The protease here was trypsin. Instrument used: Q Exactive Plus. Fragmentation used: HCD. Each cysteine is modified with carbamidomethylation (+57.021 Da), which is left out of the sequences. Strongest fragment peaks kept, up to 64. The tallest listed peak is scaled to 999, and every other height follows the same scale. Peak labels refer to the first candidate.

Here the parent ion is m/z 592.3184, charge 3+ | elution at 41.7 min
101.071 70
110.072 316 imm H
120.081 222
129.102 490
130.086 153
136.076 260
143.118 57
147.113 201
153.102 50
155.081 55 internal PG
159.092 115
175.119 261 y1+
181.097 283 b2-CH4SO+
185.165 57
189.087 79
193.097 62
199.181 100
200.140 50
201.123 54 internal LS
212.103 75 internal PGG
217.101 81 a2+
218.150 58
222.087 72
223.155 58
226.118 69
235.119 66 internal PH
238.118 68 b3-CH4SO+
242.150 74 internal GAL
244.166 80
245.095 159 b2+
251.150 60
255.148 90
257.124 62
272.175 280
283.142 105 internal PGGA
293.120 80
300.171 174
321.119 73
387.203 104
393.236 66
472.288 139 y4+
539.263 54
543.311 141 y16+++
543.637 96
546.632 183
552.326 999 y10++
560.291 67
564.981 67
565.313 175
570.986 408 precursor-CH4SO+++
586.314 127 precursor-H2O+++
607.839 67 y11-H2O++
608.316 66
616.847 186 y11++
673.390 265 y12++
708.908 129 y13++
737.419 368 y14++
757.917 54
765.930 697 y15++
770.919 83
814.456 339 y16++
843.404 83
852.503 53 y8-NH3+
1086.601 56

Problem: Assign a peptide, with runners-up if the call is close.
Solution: M[Oxidation]PGGALEPHAGLRPLSR (high)